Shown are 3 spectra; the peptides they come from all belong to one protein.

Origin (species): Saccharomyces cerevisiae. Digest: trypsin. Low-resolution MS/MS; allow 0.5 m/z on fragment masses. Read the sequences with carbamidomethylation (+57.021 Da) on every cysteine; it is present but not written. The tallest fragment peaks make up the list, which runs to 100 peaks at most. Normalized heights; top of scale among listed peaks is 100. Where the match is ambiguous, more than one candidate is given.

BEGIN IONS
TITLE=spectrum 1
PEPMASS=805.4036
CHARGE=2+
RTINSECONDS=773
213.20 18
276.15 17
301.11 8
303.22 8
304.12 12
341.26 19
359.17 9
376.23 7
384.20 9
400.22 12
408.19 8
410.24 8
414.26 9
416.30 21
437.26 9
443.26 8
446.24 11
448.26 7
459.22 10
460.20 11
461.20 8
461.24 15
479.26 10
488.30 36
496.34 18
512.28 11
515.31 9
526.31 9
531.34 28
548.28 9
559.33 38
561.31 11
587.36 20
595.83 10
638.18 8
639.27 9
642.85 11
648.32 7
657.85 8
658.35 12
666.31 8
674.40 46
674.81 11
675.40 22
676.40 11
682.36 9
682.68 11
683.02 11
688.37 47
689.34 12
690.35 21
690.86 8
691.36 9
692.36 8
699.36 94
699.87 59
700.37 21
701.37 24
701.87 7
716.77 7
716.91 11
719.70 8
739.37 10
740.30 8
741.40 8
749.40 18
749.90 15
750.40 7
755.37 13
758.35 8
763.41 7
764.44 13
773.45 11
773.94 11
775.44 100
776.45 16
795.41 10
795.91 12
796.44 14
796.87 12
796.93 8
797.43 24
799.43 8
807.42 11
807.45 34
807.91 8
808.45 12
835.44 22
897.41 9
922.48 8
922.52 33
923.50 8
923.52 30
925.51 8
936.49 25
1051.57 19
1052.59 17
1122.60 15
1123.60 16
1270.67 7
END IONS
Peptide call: IVQM(ox)AEFTSGNLQR - secure, 99%
Explained peaks:
213.20  b(2)
303.22  y(2)
341.26  b(3)
416.30  y(3)
460.20  a(4)
488.30  b(4)
512.28  y(4)-H2O
526.31  y(9)++
531.34  a(5)
559.33  b(5)
587.36  y(5)
674.40  y(6)
688.37  b(6)
689.34  b(6) iso1
699.36  y(12)++
758.35  y(7)-NH3
775.44  y(7)
776.45  y(7) iso1
796.44  prec-H2O++
807.45  a(7)
835.44  b(7)
922.52  y(8)
923.50  y(8) iso1
936.49  b(8)
1051.57  y(9)
1122.60  y(10)

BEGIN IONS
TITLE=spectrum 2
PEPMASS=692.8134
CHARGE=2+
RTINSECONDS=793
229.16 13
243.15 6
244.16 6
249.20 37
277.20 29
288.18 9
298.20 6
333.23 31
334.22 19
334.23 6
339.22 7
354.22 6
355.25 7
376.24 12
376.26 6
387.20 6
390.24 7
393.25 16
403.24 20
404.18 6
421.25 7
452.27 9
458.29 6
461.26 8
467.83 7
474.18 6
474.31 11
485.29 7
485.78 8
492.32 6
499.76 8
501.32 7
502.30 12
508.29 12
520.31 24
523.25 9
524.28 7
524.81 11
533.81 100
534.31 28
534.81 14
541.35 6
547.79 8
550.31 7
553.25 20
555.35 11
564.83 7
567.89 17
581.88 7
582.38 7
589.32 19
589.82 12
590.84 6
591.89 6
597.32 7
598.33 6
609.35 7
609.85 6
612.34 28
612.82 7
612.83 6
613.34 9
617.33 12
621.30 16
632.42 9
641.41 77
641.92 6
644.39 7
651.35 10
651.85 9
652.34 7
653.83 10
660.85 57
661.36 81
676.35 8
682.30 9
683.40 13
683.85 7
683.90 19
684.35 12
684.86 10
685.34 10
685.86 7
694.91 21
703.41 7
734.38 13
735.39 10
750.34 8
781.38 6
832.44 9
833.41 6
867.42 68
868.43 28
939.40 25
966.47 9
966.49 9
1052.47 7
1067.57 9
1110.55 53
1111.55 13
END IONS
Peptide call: (ac)-M(ox)EPHEEQIWK - secure, 99%
Explained peaks:
333.23  y(2)
533.81  y(8)++
553.25  b(4)
682.30  b(5)
683.90  prec-H2O++
703.41  y(5)
832.44  y(6)
833.41  y(6) iso1
939.40  b(7)
1052.47  b(8)

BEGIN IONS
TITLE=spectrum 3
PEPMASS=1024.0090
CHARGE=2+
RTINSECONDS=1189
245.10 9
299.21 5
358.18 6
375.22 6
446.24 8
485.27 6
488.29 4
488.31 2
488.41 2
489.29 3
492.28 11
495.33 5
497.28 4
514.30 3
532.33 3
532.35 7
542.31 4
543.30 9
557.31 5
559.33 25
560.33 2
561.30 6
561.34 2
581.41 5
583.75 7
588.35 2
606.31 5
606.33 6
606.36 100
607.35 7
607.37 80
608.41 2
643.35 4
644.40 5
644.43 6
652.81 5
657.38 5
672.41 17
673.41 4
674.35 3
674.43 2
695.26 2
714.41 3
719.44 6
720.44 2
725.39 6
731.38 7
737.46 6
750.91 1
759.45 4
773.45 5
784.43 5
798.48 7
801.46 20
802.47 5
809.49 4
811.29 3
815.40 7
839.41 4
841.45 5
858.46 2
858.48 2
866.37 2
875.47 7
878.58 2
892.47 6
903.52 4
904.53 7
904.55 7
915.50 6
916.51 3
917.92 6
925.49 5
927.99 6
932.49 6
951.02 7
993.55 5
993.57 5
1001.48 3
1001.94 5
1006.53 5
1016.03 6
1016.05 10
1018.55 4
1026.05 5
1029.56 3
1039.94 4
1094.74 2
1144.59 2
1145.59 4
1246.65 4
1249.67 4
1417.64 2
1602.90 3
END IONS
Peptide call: ALNM(ox)LLEGGNDPSLPNTFK - secure, 99%
Explained peaks:
299.21  b(3)
446.24  b(4)
492.28  y(4)-NH3
542.31  b(5)-NH3
559.33  b(5)
560.33  b(5) iso1
588.35  y(5)-H2O
606.36  y(5)
607.35  y(5) iso1
644.43  a(6)
672.41  b(6)
673.41  b(6) iso1
719.44  y(6)
720.44  y(6) iso1
773.45  a(7)
784.43  b(7)-NH3
801.46  b(7)
802.47  b(7) iso1
841.45  b(8)-NH3
858.46  b(8)
903.52  y(8)
915.50  b(9)
916.51  b(9) iso1
1018.55  y(9)
1029.56  b(10)
1144.59  b(11)
1246.65  y(12)

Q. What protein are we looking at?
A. Serine/threonine-protein kinase TOR1 (TOR1, P35169).